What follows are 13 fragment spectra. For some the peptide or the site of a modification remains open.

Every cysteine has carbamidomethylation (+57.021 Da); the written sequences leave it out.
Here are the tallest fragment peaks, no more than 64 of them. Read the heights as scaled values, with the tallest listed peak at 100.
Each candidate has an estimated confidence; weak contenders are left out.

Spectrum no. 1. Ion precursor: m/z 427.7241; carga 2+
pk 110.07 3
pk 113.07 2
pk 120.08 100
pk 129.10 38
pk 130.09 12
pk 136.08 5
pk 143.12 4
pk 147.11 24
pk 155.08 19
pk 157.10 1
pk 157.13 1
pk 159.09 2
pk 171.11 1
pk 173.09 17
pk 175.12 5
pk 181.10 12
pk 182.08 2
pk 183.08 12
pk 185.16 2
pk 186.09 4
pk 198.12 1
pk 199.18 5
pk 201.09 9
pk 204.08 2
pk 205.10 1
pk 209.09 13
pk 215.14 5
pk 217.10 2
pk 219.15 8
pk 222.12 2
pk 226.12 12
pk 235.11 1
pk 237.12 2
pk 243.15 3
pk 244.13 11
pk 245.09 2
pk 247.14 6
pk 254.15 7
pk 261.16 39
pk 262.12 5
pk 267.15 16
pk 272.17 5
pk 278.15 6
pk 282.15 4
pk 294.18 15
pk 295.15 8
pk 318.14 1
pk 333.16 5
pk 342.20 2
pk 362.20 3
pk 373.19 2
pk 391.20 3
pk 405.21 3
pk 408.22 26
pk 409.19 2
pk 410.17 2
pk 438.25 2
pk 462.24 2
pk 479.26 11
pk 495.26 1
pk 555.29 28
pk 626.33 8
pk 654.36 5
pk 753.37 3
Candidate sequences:
- EAVFFNK, 85%
Molecular formula: C41H59N9O11
Theoretical neutral mass: 853.4334 Da
Assigned peaks: imm. F at 120.08, y1-H2O at 129.10, y1-NH3 at 130.09, internal-AV-CO at 143.12, y1 at 147.11, internal-AV at 171.11, a2 at 173.09, b2-H2O at 183.08, b2 at 201.09, internal-VF-CO at 219.15, y2-H2O at 243.15, y2-NH3 at 244.13, internal-VF at 247.14, y2 at 261.16, internal-FN at 262.12, internal-FF-CO at 267.15, y4^2 at 278.15, b3-H2O at 282.15, internal-FF at 295.15, y3-NH3 at 391.20, y3 at 408.22, internal-FFN at 409.19, y4 at 555.29, y5 at 654.36

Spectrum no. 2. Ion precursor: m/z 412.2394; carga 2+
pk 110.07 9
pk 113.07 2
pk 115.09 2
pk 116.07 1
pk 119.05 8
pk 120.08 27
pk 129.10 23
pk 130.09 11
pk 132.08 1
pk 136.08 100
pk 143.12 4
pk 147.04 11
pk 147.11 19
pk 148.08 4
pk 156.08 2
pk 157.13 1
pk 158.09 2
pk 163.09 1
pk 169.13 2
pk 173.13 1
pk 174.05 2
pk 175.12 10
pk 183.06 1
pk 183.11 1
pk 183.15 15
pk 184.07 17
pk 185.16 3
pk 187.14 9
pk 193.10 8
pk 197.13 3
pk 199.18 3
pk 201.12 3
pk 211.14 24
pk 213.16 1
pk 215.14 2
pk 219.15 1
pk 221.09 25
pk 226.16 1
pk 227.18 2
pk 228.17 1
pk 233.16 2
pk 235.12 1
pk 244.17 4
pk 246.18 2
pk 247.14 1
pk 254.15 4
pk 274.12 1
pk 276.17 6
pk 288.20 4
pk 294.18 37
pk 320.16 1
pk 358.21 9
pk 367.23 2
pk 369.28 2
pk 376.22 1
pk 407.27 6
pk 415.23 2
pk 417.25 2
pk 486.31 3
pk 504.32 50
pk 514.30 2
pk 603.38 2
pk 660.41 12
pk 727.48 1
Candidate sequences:
- YGVPLFK, 95%
Molecular formula: C42H62N8O9
Theoretical neutral mass: 822.4640 Da
Assigned peaks: imm. F at 120.08, y1-H2O at 129.10, y1-NH3 at 130.09, imm. Y at 136.08, y1 at 147.11, internal-VP-CO at 169.13, internal-PL-CO at 183.15, a2 at 193.10, internal-VP at 197.13, internal-PL at 211.14, b2 at 221.09, internal-GVP at 254.15, y2-H2O at 276.17, y2 at 294.18, b3 at 320.16, internal-PLF at 358.21, internal-GVPL at 367.23, y3 at 407.27, y4-H2O at 486.31, y4 at 504.32, y5 at 603.38, y6 at 660.41

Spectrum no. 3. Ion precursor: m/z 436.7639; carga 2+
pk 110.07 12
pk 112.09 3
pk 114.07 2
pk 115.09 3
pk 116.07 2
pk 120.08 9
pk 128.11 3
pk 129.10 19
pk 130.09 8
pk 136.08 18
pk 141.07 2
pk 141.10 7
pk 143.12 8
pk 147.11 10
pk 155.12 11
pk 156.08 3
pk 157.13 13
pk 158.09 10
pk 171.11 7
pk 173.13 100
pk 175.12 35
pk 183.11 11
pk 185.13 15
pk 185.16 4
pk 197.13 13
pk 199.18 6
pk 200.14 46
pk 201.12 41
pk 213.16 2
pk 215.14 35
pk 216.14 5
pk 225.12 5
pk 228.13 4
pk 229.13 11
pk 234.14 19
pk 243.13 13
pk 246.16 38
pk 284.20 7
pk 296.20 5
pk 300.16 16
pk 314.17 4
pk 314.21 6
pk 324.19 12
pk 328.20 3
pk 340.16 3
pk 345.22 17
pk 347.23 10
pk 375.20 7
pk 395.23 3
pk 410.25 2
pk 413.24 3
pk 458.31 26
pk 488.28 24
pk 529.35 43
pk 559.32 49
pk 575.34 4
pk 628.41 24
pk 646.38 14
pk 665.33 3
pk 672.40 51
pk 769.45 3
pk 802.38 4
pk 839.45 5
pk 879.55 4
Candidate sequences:
- SLLALEAR, 95%
Molecular formula: C38H69N11O12
Theoretical neutral mass: 871.5127 Da
Assigned peaks: imm. R-NH3 at 112.09, internal-LA-CO at 157.13, y1-NH3 at 158.09, a2 at 173.13, y1 at 175.12, b2-H2O at 183.11, internal-LA at 185.13, b2 at 201.12, internal-LE-CO at 215.14, internal-LE-H2O at 225.12, y2-NH3 at 229.13, internal-LE at 243.13, y2 at 246.16, b3-H2O at 296.20, internal-ALE at 314.17, b3 at 314.21, y3 at 375.20, y4 at 488.28, y5 at 559.32, y6 at 672.40

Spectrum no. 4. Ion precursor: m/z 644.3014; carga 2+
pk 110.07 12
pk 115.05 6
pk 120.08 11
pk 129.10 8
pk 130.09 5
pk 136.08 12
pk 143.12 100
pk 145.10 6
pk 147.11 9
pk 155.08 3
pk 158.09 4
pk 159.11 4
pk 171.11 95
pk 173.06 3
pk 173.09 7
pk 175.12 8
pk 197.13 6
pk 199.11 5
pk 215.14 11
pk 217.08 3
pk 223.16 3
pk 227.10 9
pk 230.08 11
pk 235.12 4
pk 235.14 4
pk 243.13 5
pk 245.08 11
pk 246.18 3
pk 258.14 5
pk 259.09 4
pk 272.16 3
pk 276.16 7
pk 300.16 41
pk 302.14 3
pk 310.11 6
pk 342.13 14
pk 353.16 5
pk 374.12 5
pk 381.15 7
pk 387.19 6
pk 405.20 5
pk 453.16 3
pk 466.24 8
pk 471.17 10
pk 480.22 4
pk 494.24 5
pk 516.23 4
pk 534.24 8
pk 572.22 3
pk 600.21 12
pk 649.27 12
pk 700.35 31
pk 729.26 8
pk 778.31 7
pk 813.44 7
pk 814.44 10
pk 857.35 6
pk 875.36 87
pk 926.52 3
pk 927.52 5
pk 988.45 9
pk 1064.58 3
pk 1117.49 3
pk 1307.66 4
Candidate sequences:
- GLLDEEPEEEK, 60%
- GLLEDEPEEEK, 15%
Assigned peaks (best match): y1-H2O at 129.10, y1-NH3 at 130.09, a2 at 143.12, y1 at 147.11, b2 at 171.11, y2-H2O at 258.14, y2 at 276.16, internal-DEE at 374.12, y3-H2O at 387.19, y3 at 405.20, internal-DEEP at 471.17, y4-H2O at 516.23, y4 at 534.24, y9 at 1117.49

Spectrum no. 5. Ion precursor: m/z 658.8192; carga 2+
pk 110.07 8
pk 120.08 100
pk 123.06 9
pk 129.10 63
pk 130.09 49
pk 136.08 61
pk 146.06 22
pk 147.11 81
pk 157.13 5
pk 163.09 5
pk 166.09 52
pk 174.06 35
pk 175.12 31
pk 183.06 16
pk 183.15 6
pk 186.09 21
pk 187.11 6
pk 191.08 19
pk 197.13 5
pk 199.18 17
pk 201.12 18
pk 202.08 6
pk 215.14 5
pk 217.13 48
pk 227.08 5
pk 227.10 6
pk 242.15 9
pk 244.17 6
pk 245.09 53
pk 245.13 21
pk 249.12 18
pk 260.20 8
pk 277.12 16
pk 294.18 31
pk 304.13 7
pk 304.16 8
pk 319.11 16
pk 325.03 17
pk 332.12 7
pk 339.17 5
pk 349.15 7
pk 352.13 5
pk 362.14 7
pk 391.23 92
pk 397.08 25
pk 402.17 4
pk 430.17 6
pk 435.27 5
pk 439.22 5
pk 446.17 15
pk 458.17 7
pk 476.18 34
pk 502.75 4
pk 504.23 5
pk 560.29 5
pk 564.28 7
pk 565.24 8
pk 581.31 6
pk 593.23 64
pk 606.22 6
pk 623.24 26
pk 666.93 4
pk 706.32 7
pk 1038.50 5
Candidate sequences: none found

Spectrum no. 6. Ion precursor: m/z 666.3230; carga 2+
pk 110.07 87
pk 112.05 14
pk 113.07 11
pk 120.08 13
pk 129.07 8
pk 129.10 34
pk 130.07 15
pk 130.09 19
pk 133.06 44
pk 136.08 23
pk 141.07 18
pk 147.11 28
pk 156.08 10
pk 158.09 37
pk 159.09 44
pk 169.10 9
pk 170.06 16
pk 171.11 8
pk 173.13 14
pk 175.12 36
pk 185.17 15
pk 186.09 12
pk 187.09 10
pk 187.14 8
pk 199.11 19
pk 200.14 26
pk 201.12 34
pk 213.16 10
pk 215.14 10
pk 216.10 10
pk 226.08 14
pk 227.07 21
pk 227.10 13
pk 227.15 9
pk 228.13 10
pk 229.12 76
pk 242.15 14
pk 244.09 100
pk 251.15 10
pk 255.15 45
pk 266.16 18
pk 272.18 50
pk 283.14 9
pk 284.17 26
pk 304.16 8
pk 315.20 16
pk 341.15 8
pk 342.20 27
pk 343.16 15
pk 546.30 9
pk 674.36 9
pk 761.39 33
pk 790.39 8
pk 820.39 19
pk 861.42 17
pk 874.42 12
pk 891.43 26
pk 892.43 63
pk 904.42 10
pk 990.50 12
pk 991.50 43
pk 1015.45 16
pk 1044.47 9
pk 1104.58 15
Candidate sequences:
- WLQDNDYLHK, 75%
Assigned peaks: imm. H at 110.07, y1-H2O at 129.10, y1-NH3 at 130.09, imm. Y at 136.08, y1 at 147.11, imm. W at 159.09, y2-H2O at 266.16, a2 at 272.18, y2 at 284.17, y7 at 904.42, y8-NH3 at 1015.45

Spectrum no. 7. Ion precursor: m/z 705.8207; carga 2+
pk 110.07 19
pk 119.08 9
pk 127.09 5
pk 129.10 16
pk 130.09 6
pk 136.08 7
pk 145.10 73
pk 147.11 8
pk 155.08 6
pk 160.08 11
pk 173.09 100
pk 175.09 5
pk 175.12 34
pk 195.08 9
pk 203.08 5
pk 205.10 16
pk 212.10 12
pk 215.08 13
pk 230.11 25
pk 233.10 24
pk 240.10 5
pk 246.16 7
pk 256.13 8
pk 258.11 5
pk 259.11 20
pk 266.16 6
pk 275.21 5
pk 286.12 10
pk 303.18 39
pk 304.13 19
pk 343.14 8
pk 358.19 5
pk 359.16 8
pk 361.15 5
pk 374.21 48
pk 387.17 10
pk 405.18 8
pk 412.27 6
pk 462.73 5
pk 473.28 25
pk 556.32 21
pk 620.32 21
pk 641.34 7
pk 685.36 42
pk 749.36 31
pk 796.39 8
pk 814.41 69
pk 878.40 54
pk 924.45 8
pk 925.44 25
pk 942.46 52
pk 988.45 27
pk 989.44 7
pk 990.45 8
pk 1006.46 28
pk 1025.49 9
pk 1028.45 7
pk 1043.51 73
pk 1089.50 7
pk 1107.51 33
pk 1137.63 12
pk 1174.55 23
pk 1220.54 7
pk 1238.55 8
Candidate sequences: no reliable match

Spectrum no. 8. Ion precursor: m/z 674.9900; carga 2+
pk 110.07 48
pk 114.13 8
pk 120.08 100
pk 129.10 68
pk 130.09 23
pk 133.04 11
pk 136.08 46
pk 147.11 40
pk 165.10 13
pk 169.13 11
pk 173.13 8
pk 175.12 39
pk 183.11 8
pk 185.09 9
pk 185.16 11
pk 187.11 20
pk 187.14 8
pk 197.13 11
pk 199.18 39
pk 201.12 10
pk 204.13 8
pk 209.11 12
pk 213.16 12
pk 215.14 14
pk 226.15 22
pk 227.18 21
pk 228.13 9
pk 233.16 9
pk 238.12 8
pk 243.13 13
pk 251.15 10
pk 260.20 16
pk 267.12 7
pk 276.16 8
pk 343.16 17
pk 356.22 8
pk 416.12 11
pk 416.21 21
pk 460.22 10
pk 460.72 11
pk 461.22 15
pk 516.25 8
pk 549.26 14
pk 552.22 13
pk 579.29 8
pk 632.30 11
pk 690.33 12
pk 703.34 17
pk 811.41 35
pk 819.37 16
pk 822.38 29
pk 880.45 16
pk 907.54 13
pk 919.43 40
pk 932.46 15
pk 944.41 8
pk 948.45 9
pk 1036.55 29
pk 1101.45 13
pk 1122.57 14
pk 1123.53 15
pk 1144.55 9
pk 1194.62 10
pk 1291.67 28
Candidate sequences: no confident match

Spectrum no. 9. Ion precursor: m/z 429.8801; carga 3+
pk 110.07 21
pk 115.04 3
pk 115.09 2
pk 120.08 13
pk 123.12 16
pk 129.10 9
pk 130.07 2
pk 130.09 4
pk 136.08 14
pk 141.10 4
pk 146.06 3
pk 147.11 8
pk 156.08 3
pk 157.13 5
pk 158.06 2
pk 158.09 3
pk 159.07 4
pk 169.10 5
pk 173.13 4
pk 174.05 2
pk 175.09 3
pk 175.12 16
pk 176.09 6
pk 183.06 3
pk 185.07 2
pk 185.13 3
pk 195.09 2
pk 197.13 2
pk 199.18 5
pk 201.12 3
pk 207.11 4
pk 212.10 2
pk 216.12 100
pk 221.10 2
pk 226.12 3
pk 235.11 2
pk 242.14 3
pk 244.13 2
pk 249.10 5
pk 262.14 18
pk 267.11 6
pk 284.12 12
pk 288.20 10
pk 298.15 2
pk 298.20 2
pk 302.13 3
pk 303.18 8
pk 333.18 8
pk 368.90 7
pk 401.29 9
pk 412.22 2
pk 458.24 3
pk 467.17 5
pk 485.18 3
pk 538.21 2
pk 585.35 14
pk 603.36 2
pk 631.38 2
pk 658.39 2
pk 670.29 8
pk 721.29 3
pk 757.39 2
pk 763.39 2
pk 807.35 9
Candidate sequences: no reliable match

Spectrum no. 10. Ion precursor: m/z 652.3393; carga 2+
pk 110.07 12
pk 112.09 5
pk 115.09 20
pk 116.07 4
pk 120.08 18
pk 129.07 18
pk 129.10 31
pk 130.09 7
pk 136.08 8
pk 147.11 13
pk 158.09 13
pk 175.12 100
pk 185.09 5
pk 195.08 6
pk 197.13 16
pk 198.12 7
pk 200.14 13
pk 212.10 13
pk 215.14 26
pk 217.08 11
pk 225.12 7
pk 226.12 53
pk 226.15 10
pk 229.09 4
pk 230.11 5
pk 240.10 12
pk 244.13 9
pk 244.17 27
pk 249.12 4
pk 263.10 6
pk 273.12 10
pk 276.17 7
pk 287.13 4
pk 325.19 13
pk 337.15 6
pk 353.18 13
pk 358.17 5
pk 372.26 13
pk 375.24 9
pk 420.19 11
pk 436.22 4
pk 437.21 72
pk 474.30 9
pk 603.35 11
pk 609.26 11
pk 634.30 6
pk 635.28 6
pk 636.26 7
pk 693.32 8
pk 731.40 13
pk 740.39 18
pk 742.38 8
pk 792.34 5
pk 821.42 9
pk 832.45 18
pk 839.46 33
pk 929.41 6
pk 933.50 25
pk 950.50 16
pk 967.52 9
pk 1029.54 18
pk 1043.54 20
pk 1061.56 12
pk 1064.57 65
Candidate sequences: no confident match

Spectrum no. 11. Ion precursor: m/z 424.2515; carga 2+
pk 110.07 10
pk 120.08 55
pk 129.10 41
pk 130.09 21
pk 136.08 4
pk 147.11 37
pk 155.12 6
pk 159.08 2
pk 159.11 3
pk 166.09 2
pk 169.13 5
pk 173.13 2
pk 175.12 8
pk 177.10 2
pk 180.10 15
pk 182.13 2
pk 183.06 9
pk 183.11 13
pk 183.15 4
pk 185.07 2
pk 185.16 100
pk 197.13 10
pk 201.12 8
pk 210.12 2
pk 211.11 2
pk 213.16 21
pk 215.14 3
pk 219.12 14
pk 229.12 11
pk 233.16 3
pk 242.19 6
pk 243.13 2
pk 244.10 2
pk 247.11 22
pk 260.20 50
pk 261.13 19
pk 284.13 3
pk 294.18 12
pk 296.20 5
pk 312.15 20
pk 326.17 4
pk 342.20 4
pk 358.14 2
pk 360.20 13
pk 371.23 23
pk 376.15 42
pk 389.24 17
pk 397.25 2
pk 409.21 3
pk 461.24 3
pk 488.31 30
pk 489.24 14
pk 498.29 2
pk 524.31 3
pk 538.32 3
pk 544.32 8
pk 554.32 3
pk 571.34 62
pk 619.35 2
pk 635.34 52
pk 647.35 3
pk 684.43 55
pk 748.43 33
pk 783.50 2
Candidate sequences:
- VLM(ox)VELK, 60%
- VIM(ox)VEIK, 35%
Assigned peaks (best match): y1-H2O at 129.10, y1-NH3 at 130.09, y1 at 147.11, a2 at 185.16, internal-VE-CO at 201.12, internal-VE-H2O at 211.11, b2 at 213.16, internal-EL-CO at 215.14, internal-M(ox)V-CO at 219.12, internal-VE at 229.12, y2-H2O at 242.19, internal-EL at 243.13, internal-M(ox)V at 247.11, y2 at 260.20, internal-LM(ox) at 261.13, b3-CH4SO at 296.20, internal-VEL at 342.20, internal-M(ox)VE-H2O at 358.14, b3 at 360.20, y3-H2O at 371.23, internal-M(ox)VE at 376.15, y3 at 389.24, y4 at 488.31, internal-LM(ox)VE at 489.24, b5-CH4SO at 524.31, y5-CH4SO at 571.34, y5 at 635.34, y6-CH4SO at 684.43, y6 at 748.43

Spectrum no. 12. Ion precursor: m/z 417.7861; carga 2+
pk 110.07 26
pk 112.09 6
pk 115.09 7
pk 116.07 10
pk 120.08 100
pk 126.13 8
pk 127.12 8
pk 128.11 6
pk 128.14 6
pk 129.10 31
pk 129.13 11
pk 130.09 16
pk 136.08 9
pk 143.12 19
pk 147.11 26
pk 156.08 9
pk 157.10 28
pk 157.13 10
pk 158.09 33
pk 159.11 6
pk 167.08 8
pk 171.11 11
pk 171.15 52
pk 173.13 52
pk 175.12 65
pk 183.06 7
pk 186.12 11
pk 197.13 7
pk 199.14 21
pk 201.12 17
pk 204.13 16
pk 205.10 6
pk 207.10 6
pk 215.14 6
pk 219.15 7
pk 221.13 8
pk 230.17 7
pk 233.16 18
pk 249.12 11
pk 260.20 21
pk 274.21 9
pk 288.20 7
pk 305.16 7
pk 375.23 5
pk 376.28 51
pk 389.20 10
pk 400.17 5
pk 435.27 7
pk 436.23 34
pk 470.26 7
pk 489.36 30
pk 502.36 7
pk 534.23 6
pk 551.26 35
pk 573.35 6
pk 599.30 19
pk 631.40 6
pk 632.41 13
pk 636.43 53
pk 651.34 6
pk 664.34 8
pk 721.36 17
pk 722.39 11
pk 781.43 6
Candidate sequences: no reliable match

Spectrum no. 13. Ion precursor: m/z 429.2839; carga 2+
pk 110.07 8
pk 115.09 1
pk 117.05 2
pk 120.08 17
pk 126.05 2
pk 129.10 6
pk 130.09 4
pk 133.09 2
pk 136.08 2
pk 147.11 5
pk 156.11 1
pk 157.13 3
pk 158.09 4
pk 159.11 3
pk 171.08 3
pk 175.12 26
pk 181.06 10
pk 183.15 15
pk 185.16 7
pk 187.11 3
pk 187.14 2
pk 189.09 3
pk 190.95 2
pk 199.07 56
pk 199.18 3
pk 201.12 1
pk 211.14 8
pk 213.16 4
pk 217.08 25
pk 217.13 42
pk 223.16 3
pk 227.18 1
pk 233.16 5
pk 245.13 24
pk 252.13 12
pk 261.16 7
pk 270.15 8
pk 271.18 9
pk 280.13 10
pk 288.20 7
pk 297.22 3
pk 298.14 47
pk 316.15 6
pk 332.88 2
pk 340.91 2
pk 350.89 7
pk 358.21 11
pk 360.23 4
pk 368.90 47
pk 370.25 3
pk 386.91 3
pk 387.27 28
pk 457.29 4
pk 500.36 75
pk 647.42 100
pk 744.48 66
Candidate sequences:
- LPFLVIR, 98%
Molecular formula: C43H72N10O8
Theoretical neutral mass: 856.5535 Da
Assigned peaks: imm. F at 120.08, y1-NH3 at 158.09, y1 at 175.12, a2 at 183.15, internal-LV-CO at 185.16, b2 at 211.14, internal-LV at 213.16, internal-PF-CO at 217.13, internal-FL-CO at 233.16, internal-PF at 245.13, internal-FL at 261.16, y2-NH3 at 271.18, y2 at 288.20, b3 at 358.21, internal-FLV at 360.23, y3-NH3 at 370.25, y3 at 387.27, y4 at 500.36, y5 at 647.42, y6 at 744.48

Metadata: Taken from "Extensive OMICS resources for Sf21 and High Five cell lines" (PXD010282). Species listed for the study: Spodoptera frugiperda and Trichoplusia ni. Protein cleavage by trypsin. Fragment peaks have been charge-reduced to 1+ wherever their charge could be determined.